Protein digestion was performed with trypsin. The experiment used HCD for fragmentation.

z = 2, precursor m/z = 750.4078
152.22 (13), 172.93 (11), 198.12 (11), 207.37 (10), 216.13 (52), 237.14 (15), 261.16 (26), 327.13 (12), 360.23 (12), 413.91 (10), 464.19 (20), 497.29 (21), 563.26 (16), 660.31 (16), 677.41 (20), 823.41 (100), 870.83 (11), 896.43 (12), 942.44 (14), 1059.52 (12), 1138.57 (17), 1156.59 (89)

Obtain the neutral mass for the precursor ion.
Mass (neutral) 1498.801 Da, computed as (m/z − 1.00728) × 2.

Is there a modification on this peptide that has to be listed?
No, none to report.

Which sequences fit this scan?
  SKKPVHPNDHVNK (prob. 99%)

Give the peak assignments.
mz,ion
261.16,y2
360.23,y3
497.29,y4
823.41,y7
1156.59,y10
216.13,b2
677.41,b6
1138.57,y10-18
198.12,b2-18
237.14,int(VH)
464.19,int(HPND)
563.26,int(PNDHV)
660.31,int(PVHPND)

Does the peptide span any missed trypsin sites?
1 missed: after K2.

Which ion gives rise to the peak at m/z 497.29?
The ion y4 gives the peak at m/z 497.29; it corresponds to the last 4 residues (HVNK), charge 1+.